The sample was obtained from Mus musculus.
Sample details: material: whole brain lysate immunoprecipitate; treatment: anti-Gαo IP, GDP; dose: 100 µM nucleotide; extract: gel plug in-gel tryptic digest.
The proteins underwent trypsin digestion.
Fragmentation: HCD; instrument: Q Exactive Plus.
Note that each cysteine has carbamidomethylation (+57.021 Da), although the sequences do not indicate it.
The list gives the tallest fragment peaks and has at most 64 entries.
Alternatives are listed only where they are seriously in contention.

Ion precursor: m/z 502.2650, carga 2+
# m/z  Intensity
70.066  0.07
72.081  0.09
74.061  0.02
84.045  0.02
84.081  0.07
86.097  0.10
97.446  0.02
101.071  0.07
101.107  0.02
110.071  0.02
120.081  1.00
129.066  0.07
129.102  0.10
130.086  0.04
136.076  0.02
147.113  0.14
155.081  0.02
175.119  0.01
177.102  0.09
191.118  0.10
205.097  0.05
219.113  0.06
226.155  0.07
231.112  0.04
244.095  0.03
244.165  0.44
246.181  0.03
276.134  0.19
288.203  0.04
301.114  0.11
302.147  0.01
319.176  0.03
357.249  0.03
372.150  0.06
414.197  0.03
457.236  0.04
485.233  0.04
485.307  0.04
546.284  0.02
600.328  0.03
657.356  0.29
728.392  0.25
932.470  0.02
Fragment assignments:
immonium P: 70.07
immonium Q-NH3: 84.05
immonium K-NH3: 84.08
immonium L/I: 86.10
a2: 101.07
immonium K: 101.11
immonium F: 120.08
b2: 129.07
y1-H2O: 129.10
y1-NH3: 130.09
y1: 147.11
int GF-CO: 177.10
int FA-CO: 191.12
int GF: 205.10
int FA: 219.11
y2-H2O: 226.16
y2: 244.17
b3: 276.13
int GDQ: 301.11
y3: 357.25
int AGDQ: 372.15
int GDQI: 414.20
y4: 485.31
y5: 600.33
y6: 657.36
y7: 728.39
Top hit: AGFAGDQIPK - 99%
Formula: C45H70N12O14
Explained intensity: 87%
Cleavages seen: 8 of 9
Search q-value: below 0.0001
Measured neutral mass: 1002.515 Da